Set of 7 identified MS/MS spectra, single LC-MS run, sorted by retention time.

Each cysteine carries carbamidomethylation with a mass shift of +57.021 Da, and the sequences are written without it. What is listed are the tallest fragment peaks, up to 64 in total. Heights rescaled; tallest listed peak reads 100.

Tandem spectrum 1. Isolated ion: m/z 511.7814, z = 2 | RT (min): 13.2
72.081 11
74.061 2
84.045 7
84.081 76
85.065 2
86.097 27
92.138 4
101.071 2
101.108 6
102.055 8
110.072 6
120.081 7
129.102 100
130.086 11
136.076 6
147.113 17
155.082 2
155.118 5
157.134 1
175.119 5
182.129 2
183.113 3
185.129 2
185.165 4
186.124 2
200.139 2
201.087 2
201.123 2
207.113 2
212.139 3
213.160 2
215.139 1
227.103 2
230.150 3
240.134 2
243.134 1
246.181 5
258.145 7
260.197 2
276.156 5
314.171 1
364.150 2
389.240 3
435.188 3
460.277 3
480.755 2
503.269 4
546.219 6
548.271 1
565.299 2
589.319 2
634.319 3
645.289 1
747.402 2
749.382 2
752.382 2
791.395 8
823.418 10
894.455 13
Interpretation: KAAYEALEK
Conf.: 0.99
Could also be: none
Molecular formula: C46H75N11O15 | Theoretical neutral mass: 1021.5444 Da | Precursor neutral mass: 1021.548 Da
Explained peaks:
72.081 11 unassigned
74.061 2 unassigned
84.045 7 Imm-E-H2O
84.081 76 Imm-K-NH3
85.065 2 unassigned
86.097 27 Imm-L/I
92.138 4 unassigned
101.071 2 unassigned
101.108 6 a1
102.055 8 Imm-E
110.072 6 unassigned
120.081 7 unassigned
129.102 100 y1-H2O
130.086 11 y1-NH3
136.076 6 Imm-Y
147.113 17 y1
155.082 2 unassigned
155.118 5 unassigned
157.134 1 unassigned
175.119 5 unassigned
182.129 2 b2-H2O
183.113 3 b2-NH3
185.129 2 unassigned
185.165 4 unassigned
186.124 2 unassigned
200.139 2 b2
201.087 2 unassigned
201.123 2 unassigned
207.113 2 unassigned
212.139 3 unassigned
213.160 2 unassigned
215.139 1 unassigned
227.103 2 unassigned
230.150 3 unassigned
240.134 2 unassigned
243.134 1 unassigned
246.181 5 unassigned
258.145 7 y2-H2O
260.197 2 unassigned
276.156 5 y2
314.171 1 int. EAL
364.150 2 int. AYE
389.240 3 y3
435.188 3 int. AAYE
460.277 3 y4
480.755 2 unassigned
503.269 4 p-NH3^2
546.219 6 unassigned
548.271 1 unassigned
565.299 2 unassigned
589.319 2 y5
634.319 3 b6
645.289 1 unassigned
747.402 2 b7
749.382 2 unassigned
752.382 2 y6
791.395 8 unassigned
823.418 10 y7
894.455 13 y8

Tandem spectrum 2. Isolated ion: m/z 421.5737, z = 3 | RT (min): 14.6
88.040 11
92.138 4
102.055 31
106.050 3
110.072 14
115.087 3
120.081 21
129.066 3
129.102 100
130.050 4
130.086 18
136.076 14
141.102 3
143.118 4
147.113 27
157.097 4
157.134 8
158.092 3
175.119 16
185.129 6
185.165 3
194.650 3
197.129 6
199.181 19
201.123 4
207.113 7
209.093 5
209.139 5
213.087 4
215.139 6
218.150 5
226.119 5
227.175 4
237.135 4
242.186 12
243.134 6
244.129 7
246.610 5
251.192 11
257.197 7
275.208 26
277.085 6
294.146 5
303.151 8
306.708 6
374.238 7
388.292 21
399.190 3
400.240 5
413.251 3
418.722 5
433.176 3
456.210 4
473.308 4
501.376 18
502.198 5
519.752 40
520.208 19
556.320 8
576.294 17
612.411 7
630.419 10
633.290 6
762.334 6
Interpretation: DKM[+15.9949]ELEIIKK
Conf.: 0.99
Could also be: none
Molecular formula: C55H99N13O18S | Theoretical neutral mass: 1261.6952 Da | Precursor neutral mass: 1261.699 Da
Explained peaks:
88.040 11 a1
92.138 4 unassigned
102.055 31 Imm-E
106.050 3 unassigned
110.072 14 unassigned
115.087 3 unassigned
120.081 21 unassigned
129.066 3 unassigned
129.102 100 y1-H2O
130.050 4 unassigned
130.086 18 y1-NH3
136.076 14 unassigned
141.102 3 unassigned
143.118 4 unassigned
147.113 27 y1
157.097 4 unassigned
157.134 8 unassigned
158.092 3 unassigned
175.119 16 unassigned
185.129 6 unassigned
185.165 3 unassigned
194.650 3 y3^2
197.129 6 unassigned
199.181 19 unassigned
201.123 4 unassigned
207.113 7 unassigned
209.093 5 unassigned
209.139 5 unassigned
213.087 4 unassigned
215.139 6 unassigned
218.150 5 unassigned
226.119 5 b2-H2O
227.175 4 unassigned
237.135 4 unassigned
242.186 12 unassigned
243.134 6 unassigned
244.129 7 b2
246.610 5 unassigned
251.192 11 y4^2
257.197 7 y2-H2O
275.208 26 y2
277.085 6 unassigned
294.146 5 unassigned
303.151 8 unassigned
306.708 6 y5-H2O^2
374.238 7 unassigned
388.292 21 y3
399.190 3 unassigned
400.240 5 p-CH4SO^3
413.251 3 unassigned
418.722 5 unassigned
433.176 3 unassigned
456.210 4 b4-CH4SO
473.308 4 unassigned
501.376 18 y4
502.198 5 b4-H2O
519.752 40 unassigned
520.208 19 b4
556.320 8 unassigned
576.294 17 unassigned
612.411 7 y5-H2O
630.419 10 y5
633.290 6 b5
762.334 6 b6

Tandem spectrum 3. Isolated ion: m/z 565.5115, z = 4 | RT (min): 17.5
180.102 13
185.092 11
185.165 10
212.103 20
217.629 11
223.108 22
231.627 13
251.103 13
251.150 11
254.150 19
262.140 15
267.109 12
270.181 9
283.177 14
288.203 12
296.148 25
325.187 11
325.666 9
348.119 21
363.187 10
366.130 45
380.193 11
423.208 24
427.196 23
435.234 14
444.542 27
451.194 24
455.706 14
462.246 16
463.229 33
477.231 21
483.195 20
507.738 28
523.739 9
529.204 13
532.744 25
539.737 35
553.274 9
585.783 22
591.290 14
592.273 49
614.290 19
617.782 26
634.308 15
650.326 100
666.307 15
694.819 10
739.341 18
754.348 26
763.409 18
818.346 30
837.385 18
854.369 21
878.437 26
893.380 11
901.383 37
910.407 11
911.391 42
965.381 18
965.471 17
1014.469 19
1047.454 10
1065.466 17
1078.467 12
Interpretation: QTIHEFDGPGVIM[+15.9949]GM[+15.9949]HNTDK
Conf.: 0.99
Could also be: none
Molecular formula: C95H147N27O33S2 | Theoretical neutral mass: 2258.0096 Da | Precursor neutral mass: 2258.017 Da
Explained peaks:
180.102 13 unassigned
185.092 11 unassigned
185.165 10 unassigned
212.103 20 b2-H2O
217.629 11 unassigned
223.108 22 unassigned
231.627 13 b4-H2O^2
251.103 13 unassigned
251.150 11 int. IH
254.150 19 int. PGV
262.140 15 y2
267.109 12 int. HE
270.181 9 int. GVI
283.177 14 unassigned
288.203 12 unassigned
296.148 25 b5-H2O^2
325.187 11 b3-H2O
325.666 9 unassigned
348.119 21 unassigned
363.187 10 y3
366.130 45 unassigned
380.193 11 int. IHE
423.208 24 unassigned
427.196 23 b7-H2O^2
435.234 14 unassigned
444.542 27 y12^3
451.194 24 y8-CH4SO^2
455.706 14 b8-H2O^2
462.246 16 b4-H2O
463.229 33 b4-NH3
477.231 21 y4
483.195 20 y8^2
507.738 28 y9-CH4SO^2
523.739 9 unassigned
529.204 13 int. HEFD
532.744 25 b10-H2O^2
539.737 35 y9^2
553.274 9 unassigned
585.783 22 y11-CH4SO^2
591.290 14 b11^2
592.273 49 b5-NH3
614.290 19 y5
617.782 26 y11^2
634.308 15 y12-CH4SO^2
650.326 100 unassigned
666.307 15 y12^2
694.819 10 y13^2
739.341 18 b6-NH3
754.348 26 y7-CH4SO
763.409 18 unassigned
818.346 30 y7
837.385 18 unassigned
854.369 21 b7-NH3
878.437 26 unassigned
893.380 11 unassigned
901.383 37 y8-CH4SO
910.407 11 b8-H2O
911.391 42 b8-NH3
965.381 18 y8
965.471 17 unassigned
1014.469 19 y9-CH4SO
1047.454 10 unassigned
1065.466 17 b10-NH3
1078.467 12 y9

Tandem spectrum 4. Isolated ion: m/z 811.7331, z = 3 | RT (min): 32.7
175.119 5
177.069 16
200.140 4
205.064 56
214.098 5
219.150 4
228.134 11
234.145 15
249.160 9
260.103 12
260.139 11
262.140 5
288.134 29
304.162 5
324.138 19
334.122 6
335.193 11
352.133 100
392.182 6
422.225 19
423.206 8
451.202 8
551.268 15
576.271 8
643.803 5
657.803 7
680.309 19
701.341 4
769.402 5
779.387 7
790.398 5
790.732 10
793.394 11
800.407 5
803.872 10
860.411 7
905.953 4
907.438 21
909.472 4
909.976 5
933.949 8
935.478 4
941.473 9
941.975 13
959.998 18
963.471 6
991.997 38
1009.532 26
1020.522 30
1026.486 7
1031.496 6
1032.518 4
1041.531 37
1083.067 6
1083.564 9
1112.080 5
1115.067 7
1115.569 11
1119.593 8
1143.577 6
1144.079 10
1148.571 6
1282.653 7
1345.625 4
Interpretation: M[+15.9949]GFVTARPQM[+15.9949]YVLNIEESTSK
Conf.: 0.99
Could also be: none
Molecular formula: C105H169N27O35S2 | Theoretical neutral mass: 2432.1716 Da | Precursor neutral mass: 2432.177 Da
Explained peaks:
175.119 5 unassigned
177.069 16 a2
200.140 4 int. LN-CO
205.064 56 b2
214.098 5 unassigned
219.150 4 unassigned
228.134 11 int. LN
234.145 15 y2
249.160 9 unassigned
260.103 12 unassigned
260.139 11 unassigned
262.140 5 unassigned
288.134 29 b3-CH4SO
304.162 5 unassigned
324.138 19 a3
334.122 6 b3-H2O
335.193 11 y3
352.133 100 b3
392.182 6 unassigned
422.225 19 y4
423.206 8 a4
451.202 8 b4
551.268 15 y5
576.271 8 b10^2
643.803 5 unassigned
657.803 7 b11^2
680.309 19 y6
701.341 4 unassigned
769.402 5 unassigned
779.387 7 b7
790.398 5 p-CH4SO^3
790.732 10 p-CH4SO^3 isotope
793.394 11 y7
800.407 5 unassigned
803.872 10 unassigned
860.411 7 unassigned
905.953 4 y15^2
907.438 21 y8
909.472 4 y16-CH4SO^2
909.976 5 y16-CH4SO^2 isotope
933.949 8 unassigned
935.478 4 unassigned
941.473 9 y16^2
941.975 13 y16^2 isotope
959.998 18 y17-CH4SO^2
963.471 6 unassigned
991.997 38 y17^2
1009.532 26 y18-CH4SO^2
1020.522 30 y9
1026.486 7 unassigned
1031.496 6 unassigned
1032.518 4 y18-H2O^2
1041.531 37 y18^2
1083.067 6 y19-CH4SO^2
1083.564 9 y19-CH4SO^2 isotope
1112.080 5 unassigned
1115.067 7 y19^2
1115.569 11 y19^2 isotope
1119.593 8 y10
1143.577 6 y20^2
1144.079 10 y20^2 isotope
1148.571 6 unassigned
1282.653 7 y11
1345.625 4 unassigned

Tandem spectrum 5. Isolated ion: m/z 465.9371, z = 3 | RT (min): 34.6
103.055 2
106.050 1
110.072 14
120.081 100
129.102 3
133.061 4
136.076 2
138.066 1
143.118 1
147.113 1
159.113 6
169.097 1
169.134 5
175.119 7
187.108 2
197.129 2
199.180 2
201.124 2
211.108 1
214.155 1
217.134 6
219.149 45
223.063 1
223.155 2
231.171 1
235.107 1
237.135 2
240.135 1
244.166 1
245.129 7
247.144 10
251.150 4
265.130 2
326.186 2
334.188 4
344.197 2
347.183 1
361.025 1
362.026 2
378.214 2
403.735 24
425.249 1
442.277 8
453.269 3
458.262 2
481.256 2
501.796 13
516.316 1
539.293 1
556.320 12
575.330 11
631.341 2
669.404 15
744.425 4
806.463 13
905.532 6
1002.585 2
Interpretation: FVFPVHLNPAVR
Conf.: 0.99
Could also be: none
Molecular formula: C68H102N18O14 | Theoretical neutral mass: 1394.7823 Da | Precursor neutral mass: 1394.789 Da
Explained peaks:
103.055 2 unassigned
106.050 1 unassigned
110.072 14 Imm-H
120.081 100 Imm-F
129.102 3 unassigned
133.061 4 unassigned
136.076 2 unassigned
138.066 1 unassigned
143.118 1 unassigned
147.113 1 unassigned
159.113 6 unassigned
169.097 1 int. PA
169.134 5 int. PV-CO
175.119 7 y1
187.108 2 unassigned
197.129 2 int. PV
199.180 2 unassigned
201.124 2 unassigned
211.108 1 unassigned
214.155 1 unassigned
217.134 6 int. FP-CO
219.149 45 a2
223.063 1 unassigned
223.155 2 int. HL-CO
231.171 1 unassigned
235.107 1 unassigned
237.135 2 int. VH
240.135 1 unassigned
244.166 1 unassigned
245.129 7 int. FP
247.144 10 b2
251.150 4 int. HL
265.130 2 unassigned
326.186 2 unassigned
334.188 4 int. PVH
344.197 2 int. VFP
347.183 1 unassigned
361.025 1 unassigned
362.026 2 unassigned
378.214 2 unassigned
403.735 24 y7^2
425.249 1 y4-NH3
442.277 8 y4
453.269 3 y8^2
458.262 2 unassigned
481.256 2 int. FPVH
501.796 13 y9^2
516.316 1 unassigned
539.293 1 y5-NH3
556.320 12 y5
575.330 11 y10^2
631.341 2 unassigned
669.404 15 y6
744.425 4 unassigned
806.463 13 y7
905.532 6 y8
1002.585 2 y9

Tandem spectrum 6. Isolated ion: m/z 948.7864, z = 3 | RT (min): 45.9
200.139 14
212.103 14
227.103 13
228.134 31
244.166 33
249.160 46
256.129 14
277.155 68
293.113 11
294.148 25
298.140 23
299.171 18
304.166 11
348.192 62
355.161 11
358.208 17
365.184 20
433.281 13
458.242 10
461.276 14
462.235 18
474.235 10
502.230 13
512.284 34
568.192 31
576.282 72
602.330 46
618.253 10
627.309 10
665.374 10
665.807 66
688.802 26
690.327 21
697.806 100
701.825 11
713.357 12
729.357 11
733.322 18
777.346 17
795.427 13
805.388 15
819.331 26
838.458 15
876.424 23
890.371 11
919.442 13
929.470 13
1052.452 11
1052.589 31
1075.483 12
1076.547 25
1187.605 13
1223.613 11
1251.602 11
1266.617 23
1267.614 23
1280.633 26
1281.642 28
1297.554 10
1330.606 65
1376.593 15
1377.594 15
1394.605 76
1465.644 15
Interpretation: LYAINPEAGFFGVAPGTSM[+15.9949]QSNPNAM[+15.9949]K
Conf.: 0.99
Could also be: none
Molecular formula: C125H190N32O40S2 | Theoretical neutral mass: 2843.3259 Da | Precursor neutral mass: 2843.337 Da
Explained peaks:
200.139 14 int. IN-CO
212.103 14 int. NP
227.103 13 int. PE
228.134 31 int. IN
244.166 33 unassigned
249.160 46 a2
256.129 14 int. PGT
277.155 68 b2
293.113 11 unassigned
294.148 25 y2
298.140 23 int. PEA
299.171 18 int. AIN
304.166 11 int. FGV
348.192 62 b3
355.161 11 int. PEAG
358.208 17 unassigned
365.184 20 y3
433.281 13 a4
458.242 10 unassigned
461.276 14 b4
462.235 18 int. YAIN
474.235 10 unassigned
502.230 13 int. PEAGF
512.284 34 y5-CH4SO
568.192 31 unassigned
576.282 72 y5
602.330 46 unassigned
618.253 10 int. PGTSM[+15.9949]Q
627.309 10 unassigned
665.374 10 unassigned
665.807 66 y13-CH4SO^2
688.802 26 y13-H2O^2
690.327 21 y6
697.806 100 y13^2
701.825 11 unassigned
713.357 12 y7-CH4SO
729.357 11 unassigned
733.322 18 y14^2
777.346 17 unassigned
795.427 13 unassigned
805.388 15 unassigned
819.331 26 unassigned
838.458 15 unassigned
876.424 23 unassigned
890.371 11 unassigned
919.442 13 unassigned
929.470 13 b9
1052.452 11 y9
1052.589 31 unassigned
1075.483 12 y10-CH4SO
1076.547 25 b10
1187.605 13 unassigned
1223.613 11 b11
1251.602 11 unassigned
1266.617 23 unassigned
1267.614 23 unassigned
1280.633 26 b12
1281.642 28 b12 isotope
1297.554 10 y12
1330.606 65 y13-CH4SO
1376.593 15 y13-H2O
1377.594 15 y13-H2O isotope
1394.605 76 y13
1465.644 15 y14

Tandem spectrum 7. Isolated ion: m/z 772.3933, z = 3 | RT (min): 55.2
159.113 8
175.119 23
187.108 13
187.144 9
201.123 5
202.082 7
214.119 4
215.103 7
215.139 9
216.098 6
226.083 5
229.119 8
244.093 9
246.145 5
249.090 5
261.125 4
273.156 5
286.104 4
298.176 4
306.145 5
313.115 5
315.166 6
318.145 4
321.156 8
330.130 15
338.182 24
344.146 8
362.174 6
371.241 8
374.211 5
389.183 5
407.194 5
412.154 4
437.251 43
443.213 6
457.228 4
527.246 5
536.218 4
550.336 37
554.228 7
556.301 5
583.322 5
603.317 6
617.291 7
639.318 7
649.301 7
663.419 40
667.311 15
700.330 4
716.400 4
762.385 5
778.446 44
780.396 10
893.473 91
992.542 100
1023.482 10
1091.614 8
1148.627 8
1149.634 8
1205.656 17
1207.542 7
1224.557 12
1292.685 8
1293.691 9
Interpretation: AAYTM[+15.9949]LLNESGGVVDDLIVYR
Conf.: 0.99
Could also be: none
Molecular formula: C102H163N25O34S | Theoretical neutral mass: 2314.1515 Da | Precursor neutral mass: 2314.158 Da
Explained peaks:
159.113 8 unassigned
175.119 23 y1
187.108 13 int. VD-CO
187.144 9 unassigned
201.123 5 int. DL-CO
202.082 7 int. SGG
214.119 4 int. GGV
215.103 7 int. VD
215.139 9 unassigned
216.098 6 int. NE-CO
226.083 5 int. NE-H2O
229.119 8 int. DL
244.093 9 int. NE
246.145 5 unassigned
249.090 5 int. TM[+15.9949]
261.125 4 int. M[+15.9949]L
273.156 5 unassigned
286.104 4 unassigned
298.176 4 unassigned
306.145 5 b3
313.115 5 unassigned
315.166 6 unassigned
318.145 4 unassigned
321.156 8 y2-NH3
330.130 15 int. VDD
338.182 24 y2
344.146 8 int. DDL
362.174 6 int. TM[+15.9949]L
371.241 8 unassigned
374.211 5 int. M[+15.9949]LL
389.183 5 b4-H2O
407.194 5 b4
412.154 4 int. YTM[+15.9949]
437.251 43 y3
443.213 6 int. VDDL
457.228 4 int. DDLI
527.246 5 unassigned
536.218 4 b5-H2O
550.336 37 y4
554.228 7 b5
556.301 5 unassigned
583.322 5 unassigned
603.317 6 b6-CH4SO
617.291 7 unassigned
639.318 7 a6
649.301 7 b6-H2O
663.419 40 y5
667.311 15 b6
700.330 4 unassigned
716.400 4 b7-CH4SO
762.385 5 b7-H2O
778.446 44 y6
780.396 10 b7
893.473 91 y7
992.542 100 y8
1023.482 10 b9
1091.614 8 y9
1148.627 8 y10
1149.634 8 y10 isotope
1205.656 17 y11
1207.542 7 unassigned
1224.557 12 b12
1292.685 8 y12
1293.691 9 y12 isotope

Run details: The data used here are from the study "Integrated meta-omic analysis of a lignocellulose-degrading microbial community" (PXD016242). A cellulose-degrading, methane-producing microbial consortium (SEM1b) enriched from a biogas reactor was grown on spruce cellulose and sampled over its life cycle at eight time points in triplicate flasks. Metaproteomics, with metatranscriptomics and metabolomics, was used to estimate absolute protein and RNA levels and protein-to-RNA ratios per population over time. Experimental condition: organism: SEM1b microbial consortium (Ruminiclostridium thermocellum, Coprothermobacter proteolyticus, Methanothermobacter thermautotrophicus and others); material: cells from culture; medium: spruce cellulose medium; time: 38 h. The peptides result from digestion with trypsin. Fragmentation was carried out by HCD, with Q Exactive as the instrument.